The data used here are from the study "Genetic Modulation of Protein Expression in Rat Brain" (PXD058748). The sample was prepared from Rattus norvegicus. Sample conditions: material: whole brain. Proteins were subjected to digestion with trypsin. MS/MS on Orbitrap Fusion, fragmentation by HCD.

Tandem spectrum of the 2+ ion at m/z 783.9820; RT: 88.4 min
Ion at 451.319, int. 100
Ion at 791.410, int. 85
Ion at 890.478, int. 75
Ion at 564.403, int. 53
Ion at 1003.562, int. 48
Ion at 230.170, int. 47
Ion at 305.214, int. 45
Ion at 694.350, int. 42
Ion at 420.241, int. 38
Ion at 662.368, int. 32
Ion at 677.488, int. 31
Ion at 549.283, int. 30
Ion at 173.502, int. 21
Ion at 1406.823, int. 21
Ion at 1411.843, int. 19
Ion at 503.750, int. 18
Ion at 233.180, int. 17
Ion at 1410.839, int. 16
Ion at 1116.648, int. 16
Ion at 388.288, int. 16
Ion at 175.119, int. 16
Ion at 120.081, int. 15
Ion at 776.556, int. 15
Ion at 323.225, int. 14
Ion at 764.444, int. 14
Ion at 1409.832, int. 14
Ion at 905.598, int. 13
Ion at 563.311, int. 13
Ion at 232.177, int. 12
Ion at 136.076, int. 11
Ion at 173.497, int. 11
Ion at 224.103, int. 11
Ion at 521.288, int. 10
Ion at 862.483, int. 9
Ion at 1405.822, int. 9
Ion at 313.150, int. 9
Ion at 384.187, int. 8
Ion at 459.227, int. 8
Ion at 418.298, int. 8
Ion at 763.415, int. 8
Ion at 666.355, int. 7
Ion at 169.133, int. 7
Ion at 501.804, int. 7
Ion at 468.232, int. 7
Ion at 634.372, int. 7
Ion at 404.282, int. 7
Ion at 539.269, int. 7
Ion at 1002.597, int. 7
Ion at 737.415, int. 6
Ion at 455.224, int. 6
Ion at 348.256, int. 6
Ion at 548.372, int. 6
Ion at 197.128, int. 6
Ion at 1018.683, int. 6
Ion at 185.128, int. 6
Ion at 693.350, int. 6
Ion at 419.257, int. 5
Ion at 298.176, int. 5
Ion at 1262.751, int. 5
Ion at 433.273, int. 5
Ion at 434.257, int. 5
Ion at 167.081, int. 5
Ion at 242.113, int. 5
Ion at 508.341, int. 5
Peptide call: [TMTpro]-DELEVILK[TMTpro]
Probability correct: 0.99
Mods: a TMTpro tag on the N-terminus and a TMTpro tag on K8
Chemical formula: C59[13C]14H125N11[15N]4O21
Theoretical neutral mass: 1565.9526 Da
Explained intensity: 54%
Bonds covered: 7 of 7
Neutral mass: 1565.949 Da
Residues the ladder does not order: none
Peak identities: y1 (451.319), b4 (791.410), b5 (890.478), y2 (564.403), b6 (1003.562), intact tag (305.214), b1 (420.241), b3 (662.368), y3 (677.488), b2 (549.283), b7 (1116.648), y4 (776.556), y5 (905.598), a2 (521.288), a5 (862.483), a4 (763.415), a3 (634.372), y6 (1018.683)